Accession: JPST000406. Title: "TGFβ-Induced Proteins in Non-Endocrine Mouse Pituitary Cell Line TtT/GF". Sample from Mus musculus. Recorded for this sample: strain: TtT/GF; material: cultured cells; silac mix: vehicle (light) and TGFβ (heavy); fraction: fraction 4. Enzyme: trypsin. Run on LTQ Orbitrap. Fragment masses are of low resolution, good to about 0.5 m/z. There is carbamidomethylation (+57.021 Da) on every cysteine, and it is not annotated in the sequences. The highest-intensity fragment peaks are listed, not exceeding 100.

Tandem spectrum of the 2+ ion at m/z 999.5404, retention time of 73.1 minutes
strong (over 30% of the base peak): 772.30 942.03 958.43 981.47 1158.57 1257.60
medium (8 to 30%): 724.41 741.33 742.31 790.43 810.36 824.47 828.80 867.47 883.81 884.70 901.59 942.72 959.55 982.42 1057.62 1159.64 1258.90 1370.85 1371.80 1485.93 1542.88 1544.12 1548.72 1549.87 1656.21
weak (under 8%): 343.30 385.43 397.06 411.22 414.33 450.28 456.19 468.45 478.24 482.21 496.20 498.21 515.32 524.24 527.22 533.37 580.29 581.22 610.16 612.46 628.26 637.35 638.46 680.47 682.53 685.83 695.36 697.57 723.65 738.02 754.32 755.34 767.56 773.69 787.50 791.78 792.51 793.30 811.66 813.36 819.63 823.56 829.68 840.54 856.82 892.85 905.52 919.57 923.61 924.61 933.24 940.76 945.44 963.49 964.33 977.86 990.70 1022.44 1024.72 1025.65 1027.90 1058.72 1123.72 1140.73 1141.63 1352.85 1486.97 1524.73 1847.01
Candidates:
1) DVQIGDIVTVGECR[Label:13C(6)]PLSK[Label:13C(6)] | almost certain, 99%
Elemental formula: C72[13C]12H144N24O29S; Matched intensity: 58%
Annotation: y4 = 450.28; y5 = 612.46; y6 = 772.30; y7 = 901.59; y8 = 958.43; y9 = 1057.62; y10 = 1158.57; y11 = 1257.60; y12 = 1370.85; y13 = 1485.93; y14 = 1542.88; y15 = 1656.21; y15(2+) = 828.80; y17(2+) = 942.03; b3 = 343.30; b4 = 456.19; b6 = 628.26; b7 = 741.33; b8 = 840.54; b14 = 1548.72; y10-H2O = 1140.73; y12-H2O = 1352.85; y14-H2O = 1524.73; b5-NH3 = 496.20; b6-H2O = 610.16; b7-NH3 = 724.41; b10-H2O = 1022.44; y8 13C = 959.55; y9 13C = 1058.72; y10 13C = 1159.64; y12 13C = 1371.80; y13 13C = 1486.97; b14 13C = 1549.87